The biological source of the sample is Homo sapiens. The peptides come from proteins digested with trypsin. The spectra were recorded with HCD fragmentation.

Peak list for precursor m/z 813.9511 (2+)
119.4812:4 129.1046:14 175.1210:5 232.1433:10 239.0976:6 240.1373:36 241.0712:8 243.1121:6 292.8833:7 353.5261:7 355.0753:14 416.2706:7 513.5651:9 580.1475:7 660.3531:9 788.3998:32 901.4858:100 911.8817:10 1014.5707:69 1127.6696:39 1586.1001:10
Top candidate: EKNQLILENEALGR, 90%
Modified residues: none
Chemical formula: C69H119N21O24
Calculated mass: 1625.8737 Da
Mass error: +8.6 ppm
Intensity explained: 65%
Bonds covered: 6 of 13
From protein: Golgin-45 (BLZF1, Q9H2G9)
Location: 183-196
Organism: Homo sapiens
Matched peaks: y1+ at 175.12, y2+ at 232.14, y4+ at 416.27, y7+ at 788.40, y8+ at 901.49, y9+ at 1014.57, b2-H2O+ at 240.14, int. NQ at 243.11